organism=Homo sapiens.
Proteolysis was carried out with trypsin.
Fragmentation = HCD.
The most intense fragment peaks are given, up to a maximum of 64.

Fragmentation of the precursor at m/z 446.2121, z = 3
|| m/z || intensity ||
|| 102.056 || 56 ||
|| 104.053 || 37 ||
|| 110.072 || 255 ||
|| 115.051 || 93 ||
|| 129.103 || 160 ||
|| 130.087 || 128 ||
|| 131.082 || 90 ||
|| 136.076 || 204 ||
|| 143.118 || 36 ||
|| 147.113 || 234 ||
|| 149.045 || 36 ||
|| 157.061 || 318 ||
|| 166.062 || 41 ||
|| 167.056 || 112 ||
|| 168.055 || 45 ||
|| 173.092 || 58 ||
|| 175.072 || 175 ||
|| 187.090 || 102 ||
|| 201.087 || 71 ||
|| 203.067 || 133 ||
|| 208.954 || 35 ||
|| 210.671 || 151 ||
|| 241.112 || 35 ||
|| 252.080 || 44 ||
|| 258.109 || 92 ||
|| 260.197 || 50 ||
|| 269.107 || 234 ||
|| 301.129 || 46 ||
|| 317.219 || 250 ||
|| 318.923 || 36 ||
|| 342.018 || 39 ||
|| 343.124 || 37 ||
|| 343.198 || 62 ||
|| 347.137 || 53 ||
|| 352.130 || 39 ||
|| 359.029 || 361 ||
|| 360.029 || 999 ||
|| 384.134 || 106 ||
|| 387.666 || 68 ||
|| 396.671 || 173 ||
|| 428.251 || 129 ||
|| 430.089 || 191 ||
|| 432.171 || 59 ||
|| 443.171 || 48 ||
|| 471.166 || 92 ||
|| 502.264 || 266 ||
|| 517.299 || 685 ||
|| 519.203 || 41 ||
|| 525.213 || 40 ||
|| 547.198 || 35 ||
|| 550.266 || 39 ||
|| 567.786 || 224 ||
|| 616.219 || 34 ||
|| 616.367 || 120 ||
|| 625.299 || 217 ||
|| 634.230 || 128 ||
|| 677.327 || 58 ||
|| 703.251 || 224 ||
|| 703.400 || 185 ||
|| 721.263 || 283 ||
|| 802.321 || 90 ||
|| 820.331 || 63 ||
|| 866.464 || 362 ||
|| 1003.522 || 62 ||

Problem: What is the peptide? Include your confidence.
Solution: SDMHYSVAEGLK
Confidence in the match: 0.99

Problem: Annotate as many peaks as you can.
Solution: 102.056 -> imm. E, 104.053 -> imm. M, 110.072 -> imm. H, 129.103 -> y1-H2O, 130.087 -> y1-NH3, 136.076 -> imm. Y, 147.113 -> y1, 173.092 -> int(AE-CO), 175.072 -> a2, 201.087 -> int(AE), 203.067 -> b2, 241.112 -> int(MH-CO), 258.109 -> int(AEG), 260.197 -> y2, 269.107 -> int(MH), 301.129 -> int(HY), 317.219 -> y3, 343.198 -> y7-H2O++, 352.130 -> b6-H2O++, 384.134 -> int(DMH), 428.251 -> y4-H2O, 432.171 -> int(MHY), 443.171 -> a4, 471.166 -> b4, 502.264 -> y9++, 517.299 -> y5, 519.203 -> int(MHYS), 547.198 -> int(DMHY), 567.786 -> y10++, 616.219 -> b5-H2O, 616.367 -> y6, 625.299 -> y11++, 634.230 -> b5, 703.251 -> b6-H2O, 703.400 -> y7, 721.263 -> b6, 802.321 -> b7-H2O, 820.331 -> b7, 866.464 -> y8, 1003.522 -> y9

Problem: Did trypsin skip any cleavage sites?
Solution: Zero.

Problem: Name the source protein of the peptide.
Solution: B-cell lymphoma 6 protein (BCL6, P41182), residues 271 to 282.

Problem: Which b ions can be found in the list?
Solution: b2, b4, b5, b6 and b7.